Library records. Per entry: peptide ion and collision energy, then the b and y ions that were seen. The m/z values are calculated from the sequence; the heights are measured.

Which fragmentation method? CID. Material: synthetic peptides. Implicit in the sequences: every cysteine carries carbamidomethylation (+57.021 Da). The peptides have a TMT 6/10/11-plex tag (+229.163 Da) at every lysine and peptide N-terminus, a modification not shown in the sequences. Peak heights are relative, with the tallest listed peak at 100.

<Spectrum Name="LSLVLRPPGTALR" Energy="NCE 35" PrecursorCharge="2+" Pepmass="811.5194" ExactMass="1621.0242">
<moz>343.2543 359.2401 430.2863 517.3093 543.3704 596.8799 614.3621 632.4030 640.3959 642.4388 667.9215 711.4148 724.4636 755.5228 867.5159 911.6240 980.6000 1079.6683 1263.7986 1279.7844 1334.8357 1447.9198</moz>
<intensity>16 2 18 4 27 5 7 4 5 38 16 100 25 27 4 55 5 4 7 4 5 30</intensity>
<ion>"b1+" "y3+" "b2+" "y5+" "b3+" "y11++" "y6+" "b10++" "y12++" "b4+" "b11++" "y7+" "b12++" "b5+" "y8+" "b6+" "y9+" "y10+" "b10+" "y12+" "b11+" "b12+"</ion>
</Spectrum>

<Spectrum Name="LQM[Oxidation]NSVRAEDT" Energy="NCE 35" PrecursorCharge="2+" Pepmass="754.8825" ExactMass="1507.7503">
<moz>537.8000 637.8398 695.3533 732.3912</moz>
<intensity>5 14 100 9</intensity>
<ion>"b7++" "b9++" "b10++" "b4+"</ion>
</Spectrum>

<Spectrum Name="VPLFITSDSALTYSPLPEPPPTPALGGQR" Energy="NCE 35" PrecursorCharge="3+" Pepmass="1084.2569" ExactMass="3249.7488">
<moz>329.2386 360.1990 417.2205 426.2914 448.7511 497.2774 530.3045 539.3754 545.8038 601.3416 610.3251 658.8515 686.4438 698.3944 715.3936 763.9199 799.5280 807.4359 888.9676 896.4948 900.5756 939.4915 987.6076 993.5476 996.0334 1031.5520 1090.6003 1102.6345 1132.5815 1176.0975 1189.6666 1219.6429 1226.6213 1260.7037 1283.1635 1316.6957 1356.6976 1373.7878 1429.7798 1461.7660 1474.8354 1526.8325 1613.8646 1637.8988 1724.9308 1776.9279 1935.0676</moz>
<intensity>2 1 6 1 2 12 6 4 100 5 1 37 7 26 4 30 17 37 11 18 10 10 8 24 4 7 27 5 2 4 3 4 4 9 1 34 3 10 4 2 7 18 15 13 13 2 9</intensity>
<ion>"b1+" "y3+" "y4+" "b2+" "y9++" "y10++" "y5+" "b3+" "y11++" "y6+" "y12++" "y13++" "b4+" "y7+" "y14++" "y15++" "b5+" "y16++" "y17++" "y9+" "b6+" "y18++" "b7+" "y10+" "y19++" "y20++" "y11+" "b8+" "y22++" "y23++" "b9+" "y12+" "y24++" "b10+" "y25++" "y13+" "y26++" "b11+" "y14+" "y28++" "b12+" "y15+" "y16+" "b13+" "b14+" "y17+" "b16+"</ion>
</Spectrum>

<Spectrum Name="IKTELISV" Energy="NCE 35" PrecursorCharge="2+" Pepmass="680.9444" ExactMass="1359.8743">
<moz>343.2543 465.8049 522.3469 578.8889 622.4049 700.5121 930.6024 1018.6346 1043.6865 1156.7705</moz>
<intensity>2 24 45 100 45 1 2 3 4 2</intensity>
<ion>"b1+" "b4++" "b5++" "b6++" "b7++" "b2+" "b4+" "y7+" "b5+" "b6+"</ion>
</Spectrum>

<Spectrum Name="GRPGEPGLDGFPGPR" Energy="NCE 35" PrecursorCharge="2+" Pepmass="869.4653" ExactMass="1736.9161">
<moz>426.2459 443.2928 554.8011 573.3143 597.3670 630.3358 656.8460 705.3724 726.4096 733.8831 745.3628 782.4095 823.4623 858.4468 880.4838 915.4683 993.5679 1012.5211 1108.5948 1165.6163 1295.6378 1312.6847 1466.7589 1563.8118</moz>
<intensity>7 7 5 2 3 100 2 1 26 2 2 4 2 2 1 1 2 26 89 1 16 7 1 2</intensity>
<ion>"y4+" "b2+" "b9++" "y5+" "b4+" "y6+" "b11++" "b12++" "b5+" "b13++" "y7+" "b14++" "b6+" "y8+" "b7+" "y9+" "b8+" "y10+" "b9+" "b10+" "y13+" "b11+" "b13+" "b14+"</ion>
</Spectrum>

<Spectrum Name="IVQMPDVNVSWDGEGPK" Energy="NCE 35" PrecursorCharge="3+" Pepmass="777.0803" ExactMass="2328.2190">
<moz>343.2543 358.7107 376.2757 416.2241 442.3227 473.3285 509.2638 530.3500 552.7798 570.3813 602.3140 659.3926 701.4218 708.8697 716.4140 766.3831 798.4745 814.9095 831.4410 880.4297 913.5015 944.4590 993.9933 1012.5699 1017.5203 1104.5522 1126.6128 1203.6207 1225.6812 1312.7133 1317.6637 1498.7926</moz>
<intensity>14 6 49 4 18 90 20 100 29 22 14 27 55 14 47 10 12 6 43 2 22 4 8 35 12 31 16 2 61 14 2 4</intensity>
<ion>"b1+" "y5++" "y1+" "y6++" "b2+" "y2+" "y7++" "y3+" "y8++" "b3+" "y9++" "y4+" "b4+" "y11++" "y5+" "y12++" "b5+" "y13++" "y6+" "y14++" "b6+" "y15++" "y16++" "b7+" "y7+" "y8+" "b8+" "y9+" "b9+" "b10+" "y10+" "b11+"</ion>
</Spectrum>